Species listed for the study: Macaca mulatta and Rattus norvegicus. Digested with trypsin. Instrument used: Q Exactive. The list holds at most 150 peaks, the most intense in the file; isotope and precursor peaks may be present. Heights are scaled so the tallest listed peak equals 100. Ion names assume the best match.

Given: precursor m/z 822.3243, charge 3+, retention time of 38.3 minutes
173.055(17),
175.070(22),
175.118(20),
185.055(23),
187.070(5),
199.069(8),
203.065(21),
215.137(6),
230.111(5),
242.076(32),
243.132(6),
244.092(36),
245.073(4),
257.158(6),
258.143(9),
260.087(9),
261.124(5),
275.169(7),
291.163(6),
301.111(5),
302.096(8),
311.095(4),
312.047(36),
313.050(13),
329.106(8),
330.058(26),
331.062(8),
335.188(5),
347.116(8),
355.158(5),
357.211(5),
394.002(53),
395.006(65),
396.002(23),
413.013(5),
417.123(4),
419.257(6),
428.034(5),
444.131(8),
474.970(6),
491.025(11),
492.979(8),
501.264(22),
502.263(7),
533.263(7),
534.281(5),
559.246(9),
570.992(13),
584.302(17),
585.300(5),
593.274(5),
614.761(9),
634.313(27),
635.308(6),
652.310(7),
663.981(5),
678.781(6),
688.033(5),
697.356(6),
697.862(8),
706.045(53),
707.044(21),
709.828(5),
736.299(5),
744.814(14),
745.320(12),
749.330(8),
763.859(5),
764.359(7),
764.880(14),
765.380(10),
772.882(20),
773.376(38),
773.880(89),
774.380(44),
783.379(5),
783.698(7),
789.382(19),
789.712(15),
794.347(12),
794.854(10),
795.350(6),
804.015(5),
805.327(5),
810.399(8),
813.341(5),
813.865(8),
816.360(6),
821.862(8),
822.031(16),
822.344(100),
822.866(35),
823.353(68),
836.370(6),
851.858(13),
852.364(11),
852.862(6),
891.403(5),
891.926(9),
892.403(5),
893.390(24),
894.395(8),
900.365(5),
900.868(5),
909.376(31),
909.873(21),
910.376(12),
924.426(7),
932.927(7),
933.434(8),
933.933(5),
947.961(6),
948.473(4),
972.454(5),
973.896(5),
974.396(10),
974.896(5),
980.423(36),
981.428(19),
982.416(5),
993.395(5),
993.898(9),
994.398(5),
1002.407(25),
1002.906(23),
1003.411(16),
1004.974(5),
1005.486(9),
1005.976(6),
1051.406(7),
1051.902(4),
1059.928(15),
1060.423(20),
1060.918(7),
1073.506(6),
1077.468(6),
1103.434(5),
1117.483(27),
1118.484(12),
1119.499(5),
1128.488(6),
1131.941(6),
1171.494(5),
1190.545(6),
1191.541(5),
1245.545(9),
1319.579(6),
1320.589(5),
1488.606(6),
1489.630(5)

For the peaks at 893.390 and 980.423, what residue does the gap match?
gap=87.033; residue=serine (S); residue mass=87.032

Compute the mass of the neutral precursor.
2463.951 Da. Working: subtract the proton mass 1.00728 from the m/z, then multiply by 3.

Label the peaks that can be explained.
175.12	y1
533.26	y5
634.31	y6
749.33	y7
836.37	y8
893.39	y9
980.42	y10
1117.48	y11
559.25	y11(2+)
1245.55	y12
1488.61	y14
744.81	y14(2+)
794.35	y15(2+)
851.86	y16(2+)
909.38	y17(2+)
973.90	y18(2+)
1002.41	y19(2+)
1059.93	y20(2+)
1103.43	y21(2+)
1131.94	y22(2+)
203.07	b2
260.09	b3
347.12	b4
230.11	y4-17(2+)
614.76	y12-17(2+)
678.78	y13-18(2+)
736.30	y14-17(2+)
900.37	y17-18(2+)
993.40	y19-18(2+)
993.90	y19-17(2+)
1051.41	y20-17(2+)
185.06	b2-18
242.08	b3-18
329.11	b4-18
444.13	b5-18
175.07	a2
302.10	internal DGE
417.12	internal DGED
745.32	y14(2+)+i
794.85	y15(2+)+i
795.35	y15(2+)+2i
852.36	y16(2+)+i
852.86	y16(2+)+2i
894.40	y9+i
900.87	y17-18(2+)+i
909.87	y17(2+)+i
910.38	y17(2+)+2i
974.40	y18(2+)+i
974.90	y18(2+)+2i
981.43	y10+i
994.40	y19-17(2+)+i
1002.91	y19(2+)+i
1003.41	y19(2+)+2i
1051.90	y20-17(2+)+i
1060.42	y20(2+)+i
1060.92	y20(2+)+2i
1118.48	y11+i

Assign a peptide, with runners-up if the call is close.
DSGSDGEDDVNEQHSGSDTGSVDR
Confidence: 99%

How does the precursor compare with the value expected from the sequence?
Error +0.7 ppm vs. calculated m/z 822.3238.

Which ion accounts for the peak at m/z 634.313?
m/z 634.313 is assigned as y6, that is, the last 6 residues (TGSVDR), charge 1+.

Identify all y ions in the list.
y1, y5, y6, y7, y8, y9, y10, y11, y12, y14, y15, y16, y17, y18, y19, y20, y21 and y22.

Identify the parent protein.
Protein IWS1 homolog (Iws1, Q3SWT4, Rattus norvegicus), residues 24 to 47.